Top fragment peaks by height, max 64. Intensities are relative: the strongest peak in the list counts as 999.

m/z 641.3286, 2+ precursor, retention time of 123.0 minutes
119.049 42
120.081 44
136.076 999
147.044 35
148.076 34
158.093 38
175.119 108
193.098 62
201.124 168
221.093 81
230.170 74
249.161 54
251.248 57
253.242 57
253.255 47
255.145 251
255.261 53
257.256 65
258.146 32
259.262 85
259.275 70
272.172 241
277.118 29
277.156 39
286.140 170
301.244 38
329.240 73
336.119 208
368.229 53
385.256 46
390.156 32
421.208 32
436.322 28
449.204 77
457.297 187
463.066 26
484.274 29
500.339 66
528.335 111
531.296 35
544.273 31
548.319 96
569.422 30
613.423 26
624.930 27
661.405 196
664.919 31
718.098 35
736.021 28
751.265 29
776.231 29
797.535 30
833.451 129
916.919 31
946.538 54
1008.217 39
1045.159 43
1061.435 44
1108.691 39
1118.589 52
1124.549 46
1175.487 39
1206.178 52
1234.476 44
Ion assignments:
- 175.119: y1
- 272.172: y2
- 385.256: y3
- 548.319: y4
- 661.405: y5
- 833.451: y7
- 946.538: y8
- 1118.589: y10
- 221.093: b2
- 336.119: b3
- 449.204: b4
- 158.093: y1-NH3
- 255.145: y2-NH3
- 368.229: y3-NH3
- 531.296: y4-NH3
- 193.098: a2
- 421.208: a4
- 249.161: internal IY-CO
- 277.156: internal IY
- 286.140: internal GDI
- 136.076: imm. Y
ID: YGDIGDIYIPR (confidence 0.99)
Modifications: none
Molecular formula: C59H88N14O18
Monoisotopic mass: 1280.6401 Da
Protein's organism: Mytilus galloprovincialis
Precursor neutral mass: 1280.643 Da

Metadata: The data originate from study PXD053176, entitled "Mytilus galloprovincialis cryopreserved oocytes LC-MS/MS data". The biological material was derived from Mytilus galloprovincialis. Sample conditions: material: oocytes; multiplexed conditions: seawater control, DMSO 1.5 M, ethylene glycol 1.5 M, each cryoprotectant with flash freezing or monitored slow freezing; fraction: 2. Enzyme used for proteolysis: trypsin. Spectra from LTQ Orbitrap Elite.